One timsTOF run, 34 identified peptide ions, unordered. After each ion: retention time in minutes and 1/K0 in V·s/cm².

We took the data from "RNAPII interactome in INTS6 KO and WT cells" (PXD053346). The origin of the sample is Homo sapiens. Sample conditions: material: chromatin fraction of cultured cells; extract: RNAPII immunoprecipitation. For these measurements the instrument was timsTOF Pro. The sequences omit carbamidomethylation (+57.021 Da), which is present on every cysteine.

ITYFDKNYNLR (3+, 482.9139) RT 20.8 min; 1/K0 = 0.772
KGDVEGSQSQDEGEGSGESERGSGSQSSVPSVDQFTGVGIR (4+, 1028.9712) RT 23.7 min; 1/K0 = 0.921
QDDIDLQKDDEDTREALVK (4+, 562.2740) RT 18.3 min; 1/K0 = 0.823
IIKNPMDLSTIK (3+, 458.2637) RT 23.7 min; 1/K0 = 0.816
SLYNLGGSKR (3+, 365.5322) RT 13.6 min; 1/K0 = 0.711
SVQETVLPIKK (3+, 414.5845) RT 17.0 min; 1/K0 = 0.729
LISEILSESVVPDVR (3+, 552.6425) RT 36.5 min; 1/K0 = 0.862
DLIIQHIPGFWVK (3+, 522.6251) RT 41.6 min; 1/K0 = 0.793
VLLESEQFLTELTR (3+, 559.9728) RT 40.5 min; 1/K0 = 0.823
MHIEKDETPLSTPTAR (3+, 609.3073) RT 14.6 min; 1/K0 = 0.836
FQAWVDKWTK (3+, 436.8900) RT 25.0 min; 1/K0 = 0.746
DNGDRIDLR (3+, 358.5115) RT 12.7 min; 1/K0 = 0.693
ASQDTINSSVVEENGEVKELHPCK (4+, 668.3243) RT 18.8 min; 1/K0 = 0.888
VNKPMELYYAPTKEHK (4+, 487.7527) RT 14.3 min; 1/K0 = 0.810
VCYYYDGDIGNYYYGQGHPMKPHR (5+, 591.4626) RT 22.2 min; 1/K0 = 0.866
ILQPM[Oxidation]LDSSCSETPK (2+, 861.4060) RT 19.0 min; 1/K0 = 1.065
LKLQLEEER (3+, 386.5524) RT 17.6 min; 1/K0 = 0.728
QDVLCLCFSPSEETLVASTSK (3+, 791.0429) RT 42.4 min; 1/K0 = 0.902
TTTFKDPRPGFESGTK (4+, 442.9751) RT 13.8 min; 1/K0 = 0.774
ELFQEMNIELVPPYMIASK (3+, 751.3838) RT 42.7 min; 1/K0 = 0.996
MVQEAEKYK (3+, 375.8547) RT 8.2 min; 1/K0 = 0.711
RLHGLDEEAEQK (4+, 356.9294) RT 9.0 min; 1/K0 = 0.692
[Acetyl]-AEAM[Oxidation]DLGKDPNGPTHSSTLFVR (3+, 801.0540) RT 23.4 min; 1/K0 = 0.945
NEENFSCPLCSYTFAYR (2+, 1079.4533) RT 32.4 min; 1/K0 = 1.147
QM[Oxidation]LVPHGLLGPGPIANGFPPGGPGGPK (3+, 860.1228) RT 32.5 min; 1/K0 = 0.956
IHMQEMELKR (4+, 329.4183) RT 14.1 min; 1/K0 = 0.678
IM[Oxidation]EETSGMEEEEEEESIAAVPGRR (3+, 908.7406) RT 21.9 min; 1/K0 = 1.055
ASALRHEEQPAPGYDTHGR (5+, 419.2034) RT 8.4 min; 1/K0 = 0.751
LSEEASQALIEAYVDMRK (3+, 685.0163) RT 34.9 min; 1/K0 = 0.937
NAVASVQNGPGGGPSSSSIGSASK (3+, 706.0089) RT 14.7 min; 1/K0 = 0.852
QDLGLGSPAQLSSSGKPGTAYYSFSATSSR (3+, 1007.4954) RT 28.0 min; 1/K0 = 1.027
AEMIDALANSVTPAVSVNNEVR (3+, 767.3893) RT 34.3 min; 1/K0 = 1.021
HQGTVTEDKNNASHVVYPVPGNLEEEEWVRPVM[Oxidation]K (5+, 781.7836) RT 24.9 min; 1/K0 = 1.009
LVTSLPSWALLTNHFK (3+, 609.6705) RT 38.4 min; 1/K0 = 0.858